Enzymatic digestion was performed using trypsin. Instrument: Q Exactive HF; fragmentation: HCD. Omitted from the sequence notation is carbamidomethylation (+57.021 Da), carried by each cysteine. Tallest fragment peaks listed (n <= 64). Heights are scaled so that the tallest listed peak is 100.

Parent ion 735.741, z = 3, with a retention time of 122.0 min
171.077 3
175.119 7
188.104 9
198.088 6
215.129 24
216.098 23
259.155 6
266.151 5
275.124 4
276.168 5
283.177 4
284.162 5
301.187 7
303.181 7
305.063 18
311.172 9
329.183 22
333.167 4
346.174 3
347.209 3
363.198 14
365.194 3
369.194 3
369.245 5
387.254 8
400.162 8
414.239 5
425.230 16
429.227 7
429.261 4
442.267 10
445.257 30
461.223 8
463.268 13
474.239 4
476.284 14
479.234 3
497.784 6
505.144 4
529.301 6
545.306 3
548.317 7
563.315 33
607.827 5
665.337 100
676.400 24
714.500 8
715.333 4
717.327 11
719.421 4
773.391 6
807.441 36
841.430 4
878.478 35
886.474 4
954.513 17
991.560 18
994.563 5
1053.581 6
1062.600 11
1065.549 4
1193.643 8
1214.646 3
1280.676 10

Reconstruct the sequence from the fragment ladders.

The neutral mass is 2204.201 Da for the 3+ precursor at m/z 735.741.

y ladder from the C-terminus, baseline water + proton = 19.018:
y1 175.119: +156.101 = R
y2 276.168: +101.049 = T
y3 363.198: +87.030 = S
y4 476.284: +113.086 = L/I
y5 563.315: +87.031 = S
y6 676.400: +113.085 = L/I
y7 807.441: +131.041 = M
y8 878.478: +71.037 = A
y9 991.560: +113.082 = L/I
y10 1062.600: +71.040 = A
y11 1193.643: +131.043 = M
y12 1280.676: +87.033 = S
MH+ - last y ion: 924.53 = unidentified residues

b series, read from the N-terminus, starting from a proton (1.007):
b2 216.098: +215.091 = a gap that fits N + T, or Q + S (order open)
b3 329.183: +113.085 = L/I
b4 442.267: +113.084 = L/I
b5 529.301: +87.034 = S
b(n) 1214.646: +685.345 = unidentified residues

From b 529.301, y 1280.676 and the neutral mass: 396.24 = unidentified residues

Result: (215.091 Da)LLS(396.24 Da)SMALAMLSLSTR, incomplete where a mass is shown. Any L could be I.

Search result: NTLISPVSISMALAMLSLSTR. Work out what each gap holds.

215.091 = NT (calculated 215.091)
396.24 = PVSI (calculated 396.237)
Peptide mass: 2204.191 Da (calculated).

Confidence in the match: secure
Peak identities:
y1	175.119
y2	276.168
y3	363.198
y4	476.284
y5	563.315
y6	676.400
y7	807.441
y8	878.478
y9	991.560
y10	1062.600
y11	1193.643
y12	1280.676
b2	216.098
b3	329.183
b4	442.267
b5	529.301
b12	1214.646
y3-NH3	346.174
y5-H2O	545.306
b2-H2O	198.088
b3-H2O	311.172
b10-H2O	994.563
a2	188.104
a3	301.187
internal SPV-H2O	266.151
internal SPV	284.162